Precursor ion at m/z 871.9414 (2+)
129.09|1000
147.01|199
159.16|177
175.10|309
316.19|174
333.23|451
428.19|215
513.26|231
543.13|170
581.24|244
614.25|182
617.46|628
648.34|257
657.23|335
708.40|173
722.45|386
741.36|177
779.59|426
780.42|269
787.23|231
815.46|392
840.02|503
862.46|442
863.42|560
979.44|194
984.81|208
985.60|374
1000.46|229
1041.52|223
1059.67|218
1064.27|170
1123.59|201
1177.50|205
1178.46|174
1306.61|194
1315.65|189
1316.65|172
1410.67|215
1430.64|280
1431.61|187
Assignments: 147.01 [y1 +K]; 333.23 [y2 +W]; 581.24 [y4 +TF]; 1000.46 [y7 +KYQ]; 1315.65 [y10 +DAE]; 1430.64 [y11 +D]; 779.59 [y12++ +K]; 815.46 [y13++ +A]; 428.19 [b4]; 543.13 [b5 +D]; 614.25 [b6 +A]; 1410.67 [b12]; 129.09 [y1-H2O]; 316.19 [y2-NH3]; 862.46 [parent-H2O++]; 159.16 [immonium W]; 1316.65 [y10 13C]; 1431.61 [y11 13C]
Proposed peptides:
1) LAKDDAEKYQTFWK - 99%
Modifications: none
Molecular formula: C81H119N19O24
Theoretical neutral mass: 1741.8675 Da
Matched intensity: 46%
Observed mass: 1741.868 Da
Order not fixed by the main ion series: K8-Q10, T11-F12

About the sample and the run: Protein digestion was performed with trypsin. Acquired on Orbitrap Fusion with HCD. Fragment tolerance: 0.5 m/z.